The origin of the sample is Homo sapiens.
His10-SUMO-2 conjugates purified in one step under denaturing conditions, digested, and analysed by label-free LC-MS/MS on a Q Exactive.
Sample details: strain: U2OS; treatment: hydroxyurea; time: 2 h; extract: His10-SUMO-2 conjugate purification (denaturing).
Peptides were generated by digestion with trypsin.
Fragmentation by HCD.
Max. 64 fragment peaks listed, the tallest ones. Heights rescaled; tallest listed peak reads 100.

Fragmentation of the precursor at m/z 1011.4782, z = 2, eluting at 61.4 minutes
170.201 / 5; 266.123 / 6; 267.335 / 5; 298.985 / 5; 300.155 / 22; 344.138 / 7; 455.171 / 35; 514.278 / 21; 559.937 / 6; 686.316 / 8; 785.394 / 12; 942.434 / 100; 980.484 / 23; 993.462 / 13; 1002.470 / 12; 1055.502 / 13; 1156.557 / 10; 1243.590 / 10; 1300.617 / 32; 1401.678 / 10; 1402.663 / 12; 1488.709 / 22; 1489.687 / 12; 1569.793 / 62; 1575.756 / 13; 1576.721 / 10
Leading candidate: IGEFSSTGSTLPDTDHMVK - high, 99%
Mods: none
Calculated mass: 2020.9412 Da
Mass error: +0.3 ppm
Matched intensity: 54%
Cleavages seen: 10 of 18
Organism: Homo sapiens
Neutral mass: 2020.942 Da
Interpreted peaks: b3 300.155; y4 514.278; y8 942.434; parent-H2O²⁺ 1002.470; y9 1055.502; y10 1156.557; y11 1243.590; y12 1300.617; y13 1401.678; y14 1488.709; y15 1575.756